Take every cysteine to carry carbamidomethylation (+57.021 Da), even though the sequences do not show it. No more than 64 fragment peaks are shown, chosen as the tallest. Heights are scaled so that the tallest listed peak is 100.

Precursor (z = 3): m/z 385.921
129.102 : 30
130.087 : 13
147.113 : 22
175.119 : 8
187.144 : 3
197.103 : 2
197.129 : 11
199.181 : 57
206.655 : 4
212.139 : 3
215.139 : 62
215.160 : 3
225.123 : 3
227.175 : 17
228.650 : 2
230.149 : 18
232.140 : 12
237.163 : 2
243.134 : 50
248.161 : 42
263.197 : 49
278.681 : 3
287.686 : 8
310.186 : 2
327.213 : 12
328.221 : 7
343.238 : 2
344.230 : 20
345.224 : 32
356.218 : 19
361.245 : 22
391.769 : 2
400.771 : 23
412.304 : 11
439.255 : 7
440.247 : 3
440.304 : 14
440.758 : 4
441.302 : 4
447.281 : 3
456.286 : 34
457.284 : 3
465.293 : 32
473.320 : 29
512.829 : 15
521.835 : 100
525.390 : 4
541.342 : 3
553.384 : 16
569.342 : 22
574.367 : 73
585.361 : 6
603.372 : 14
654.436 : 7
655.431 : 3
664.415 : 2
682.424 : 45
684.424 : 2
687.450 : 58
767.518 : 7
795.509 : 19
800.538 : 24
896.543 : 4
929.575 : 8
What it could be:
1. LLELLTKLGR 0.99
Elemental formula: C53H98N14O14
Explained intensity: 63%
Order not shown by the fragments: none
Peaks accounted for: 175.119 -> y1, 232.140 -> y2, 345.224 -> y3, 473.320 -> y4, 237.163 -> y4++, 574.367 -> y5, 287.686 -> y5++, 687.450 -> y6, 344.230 -> y6++, 800.538 -> y7, 400.771 -> y7++, 929.575 -> y8, 465.293 -> y8++, 521.835 -> y9++, 227.175 -> b2, 356.218 -> b3, 327.213 -> y3-H2O, 228.650 -> y4-NH3++, 278.681 -> y5-H2O++, 391.769 -> y7-H2O++, 512.829 -> y9-H2O++, 199.181 -> a2, 328.221 -> a3, 187.144 -> LT-CO internal, 197.129 -> LT-H2O internal, 212.139 -> TK-H2O internal, 215.139 -> LT internal, 225.123 -> LE-H2O internal, 230.149 -> TK internal, 243.134 -> LE internal

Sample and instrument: Sample source (organism): Homo sapiens. Proteins were cut into peptides with trypsin. The technique used to fragment the peptides was HCD.